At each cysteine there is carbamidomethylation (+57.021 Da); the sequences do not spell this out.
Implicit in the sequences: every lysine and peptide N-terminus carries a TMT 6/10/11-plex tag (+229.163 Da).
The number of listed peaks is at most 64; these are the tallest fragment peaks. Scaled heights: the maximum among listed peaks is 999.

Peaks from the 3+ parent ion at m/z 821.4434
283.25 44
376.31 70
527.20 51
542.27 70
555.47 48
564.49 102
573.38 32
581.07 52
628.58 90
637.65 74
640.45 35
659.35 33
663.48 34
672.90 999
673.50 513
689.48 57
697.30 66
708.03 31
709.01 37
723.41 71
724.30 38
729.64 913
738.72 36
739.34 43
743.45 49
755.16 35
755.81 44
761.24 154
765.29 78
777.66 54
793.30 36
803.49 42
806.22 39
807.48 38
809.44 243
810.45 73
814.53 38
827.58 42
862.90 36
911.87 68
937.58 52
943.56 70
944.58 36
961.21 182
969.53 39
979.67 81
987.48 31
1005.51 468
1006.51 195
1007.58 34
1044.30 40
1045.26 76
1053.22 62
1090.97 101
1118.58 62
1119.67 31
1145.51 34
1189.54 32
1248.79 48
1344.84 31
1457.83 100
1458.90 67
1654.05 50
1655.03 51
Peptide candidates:
  ITWLAETTQALPVPAVCVTY [99%]
Modifications: only the fixed ones
Chemical formula: C111[13C]4H181N24[15N]O32S
Calculated monoisotopic mass: 2461.3130 Da
Mass error: -1.9 ppm
Intensity explained: 64%
Observed mass: 2461.308 Da
Specificity: one end was not made by the enzyme
Residues the ladder does not order: I1-L4, P12-V13, P14-V16, C17-V18, T19-Y20
Fragment annotation: {"y2": 283.25, "y4": 542.27, "y7": 809.44, "y9": 1005.51, "y10": 1118.58, "y11": 1189.54, "b4": 743.45, "b5": 814.53, "b6": 943.56, "b8": 1145.51, "b10": 1344.84, "b10++": 672.90, "b11": 1457.83, "b11++": 729.64, "b13": 1654.05, "b13++": 827.58, "b16++": 961.21, "b18++": 1090.97, "y9-H2O": 987.48, "b8-H2O++": 564.49, "b9-H2O++": 628.58, "y7 13C": 810.45, "b6 13C": 944.58, "y9 13C": 1006.51, "y10 13C": 1119.67, "b11 13C": 1458.90, "b13 13C": 1655.03}

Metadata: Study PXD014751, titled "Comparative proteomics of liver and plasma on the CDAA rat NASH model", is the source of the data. The sample analysed here came from Rattus norvegicus. The digest was prepared with trypsin. Spectra from Orbitrap Fusion Lumos, fragmentation method CID. Expect fragment mass errors of up to 0.5 m/z.